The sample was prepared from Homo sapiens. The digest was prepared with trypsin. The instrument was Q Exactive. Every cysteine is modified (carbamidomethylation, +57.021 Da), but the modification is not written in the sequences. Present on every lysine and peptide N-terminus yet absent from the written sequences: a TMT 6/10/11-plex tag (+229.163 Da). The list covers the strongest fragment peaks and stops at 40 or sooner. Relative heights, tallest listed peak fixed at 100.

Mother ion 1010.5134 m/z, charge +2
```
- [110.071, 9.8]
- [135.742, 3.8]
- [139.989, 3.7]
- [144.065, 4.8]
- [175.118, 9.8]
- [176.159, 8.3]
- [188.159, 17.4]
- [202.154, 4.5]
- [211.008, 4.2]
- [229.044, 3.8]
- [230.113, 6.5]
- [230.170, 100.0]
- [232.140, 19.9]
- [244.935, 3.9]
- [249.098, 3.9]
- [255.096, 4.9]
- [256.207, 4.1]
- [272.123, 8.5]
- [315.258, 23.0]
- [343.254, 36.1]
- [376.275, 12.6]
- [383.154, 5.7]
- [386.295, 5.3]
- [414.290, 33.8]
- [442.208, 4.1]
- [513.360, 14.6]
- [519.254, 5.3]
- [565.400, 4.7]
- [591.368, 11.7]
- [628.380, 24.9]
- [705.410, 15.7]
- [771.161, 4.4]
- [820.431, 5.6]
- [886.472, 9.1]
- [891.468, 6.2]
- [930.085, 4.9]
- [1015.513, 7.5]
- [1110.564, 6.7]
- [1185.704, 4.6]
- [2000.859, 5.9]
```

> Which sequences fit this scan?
{"LAVDEEENADNNTK": "99%"}

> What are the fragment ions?
376.275,y1
591.368,y3
705.410,y4
820.431,y5
891.468,y6
343.254,b1
414.290,b2
513.360,b3
628.380,b4
886.472,b6
1015.513,b7
315.258,a1
386.295,a2
230.170,cleaved tag

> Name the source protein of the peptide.
Transferrin receptor protein 1 (TFRC, P02786), residues 40 to 53.

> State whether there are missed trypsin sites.
It has none.

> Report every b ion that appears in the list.
b1, b2, b3, b4, b6 and b7.